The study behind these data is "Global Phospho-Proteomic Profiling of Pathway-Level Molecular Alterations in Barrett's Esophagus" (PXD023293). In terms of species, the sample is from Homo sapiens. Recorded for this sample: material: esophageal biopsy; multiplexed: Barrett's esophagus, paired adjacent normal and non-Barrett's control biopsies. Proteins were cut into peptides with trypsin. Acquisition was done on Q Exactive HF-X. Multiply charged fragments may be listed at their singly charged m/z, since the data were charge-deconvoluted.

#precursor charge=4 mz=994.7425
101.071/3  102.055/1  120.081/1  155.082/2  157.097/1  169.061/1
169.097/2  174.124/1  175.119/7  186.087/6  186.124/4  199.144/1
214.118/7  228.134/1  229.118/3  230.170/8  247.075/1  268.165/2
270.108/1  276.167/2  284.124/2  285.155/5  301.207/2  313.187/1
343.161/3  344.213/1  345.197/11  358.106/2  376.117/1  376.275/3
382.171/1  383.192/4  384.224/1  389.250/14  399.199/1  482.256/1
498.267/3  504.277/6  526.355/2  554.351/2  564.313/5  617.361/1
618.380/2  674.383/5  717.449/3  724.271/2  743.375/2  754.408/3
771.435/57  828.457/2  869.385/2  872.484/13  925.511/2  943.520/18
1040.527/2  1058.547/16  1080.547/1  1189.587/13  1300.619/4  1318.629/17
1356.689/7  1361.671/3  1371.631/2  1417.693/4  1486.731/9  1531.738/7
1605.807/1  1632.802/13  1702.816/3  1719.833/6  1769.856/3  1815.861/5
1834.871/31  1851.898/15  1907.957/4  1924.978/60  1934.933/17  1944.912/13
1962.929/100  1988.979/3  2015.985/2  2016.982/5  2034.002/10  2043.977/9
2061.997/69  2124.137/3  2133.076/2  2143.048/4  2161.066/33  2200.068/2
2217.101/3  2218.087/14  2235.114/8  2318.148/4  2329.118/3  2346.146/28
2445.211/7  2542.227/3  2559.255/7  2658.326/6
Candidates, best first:
1. (tmt)-N(deam)HEEEMK(tmt)EFSNQVVGQVNVEMDATPGIDLTR 0.80
2. (tmt)-NHEEEMK(tmt)EFSN(deam)QVVGQVNVEMDATPGIDLTR 0.15
Protein: Keratin, type I cytoskeletal 13 (KRT13, P13646); Residues: 242-272; Taxon: Homo sapiens; Neutral mass: 3974.941 Da
Explained peaks, taking the likeliest candidate:
101.071: imm. Q
102.055: imm. E
120.081: imm. F
155.082: internal-PG
157.097: internal-VG
175.119: y1
186.087: internal-GQ
186.124: y3-H2O++
199.144: internal-VV
214.118: internal-VN
228.134: internal-QV
229.118: internal-VE
230.170: intact tag
247.075: internal-MD
268.165: internal-PGI
276.167: y2
285.155: internal-VGQ
313.187: internal-VNV
343.161: internal-NVE
345.197: b1
358.106: internal-EMD-H2O
376.117: internal-EMD
383.192: internal-PGID
384.224: internal-QVVG
389.250: y3
399.199: internal-GQVN
482.256: b2
504.277: y4
617.361: y5
674.383: y6
754.408: y7-NH3
771.435: y7
869.385: b5
872.484: y8
925.511: y9-H2O
943.520: y9
1040.527: y10-H2O
1058.547: y10
1189.587: y11
1300.619: y12-H2O
1318.629: y12
1417.693: y13
1486.731: b8
1531.738: y14
1702.816: b10-H2O
1834.871: b11
1934.933: a12
1944.912: b12-H2O
1962.929: b12
2034.002: a13
2043.977: b13-H2O
2061.997: b13
2133.076: a14
2143.048: b14-H2O
2161.066: b14
2200.068: b15-H2O
2218.087: b15
2318.148: a16
2329.118: b16-NH3
2346.146: b16
2445.211: b17
2542.227: b18-NH3
2559.255: b18
2658.326: b19